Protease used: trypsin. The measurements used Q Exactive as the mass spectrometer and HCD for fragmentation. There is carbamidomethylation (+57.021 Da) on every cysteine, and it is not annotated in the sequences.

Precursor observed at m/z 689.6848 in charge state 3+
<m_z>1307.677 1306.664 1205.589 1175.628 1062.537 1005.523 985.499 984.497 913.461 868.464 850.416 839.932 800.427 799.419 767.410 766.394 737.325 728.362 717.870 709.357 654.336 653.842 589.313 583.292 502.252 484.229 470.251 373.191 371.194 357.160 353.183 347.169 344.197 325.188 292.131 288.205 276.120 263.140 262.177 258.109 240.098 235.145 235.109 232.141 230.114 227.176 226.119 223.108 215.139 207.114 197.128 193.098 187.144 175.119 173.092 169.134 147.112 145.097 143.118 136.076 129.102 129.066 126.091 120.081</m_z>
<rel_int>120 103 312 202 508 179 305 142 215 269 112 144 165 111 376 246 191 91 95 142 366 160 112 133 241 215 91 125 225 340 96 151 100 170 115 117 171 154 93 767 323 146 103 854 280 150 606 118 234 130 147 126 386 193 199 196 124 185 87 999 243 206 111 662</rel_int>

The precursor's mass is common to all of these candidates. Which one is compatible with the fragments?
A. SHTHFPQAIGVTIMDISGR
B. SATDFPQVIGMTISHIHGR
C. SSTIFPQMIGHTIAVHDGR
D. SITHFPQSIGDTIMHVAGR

SSTIFPQMIGHTIAVHDGR, option C. Series b and y, matched ions: 2 for A, 2 for B, 17 for C and 2 for D.

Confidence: almost certain
Ions assigned:
imm F 120.081
y1 175.119
TI-CO internal 187.144
TI-H2O internal 197.128
TI internal 215.139
PQ internal 226.119
y2 232.141
b3-H2O 258.109
b3 276.120
y3 347.169
PQM internal 357.160
b4-H2O 371.194
FPQ internal 373.191
y4 484.229
y5 583.292
y12++ 653.842
y6 654.336
y13-NH3++ 709.357
y13++ 717.870
y14++ 766.394
y7 767.410
y15++ 839.932
y8 868.464
b9 1005.523
b10 1062.537
y11 1175.628
y12 1306.664
y12 isotope 1307.677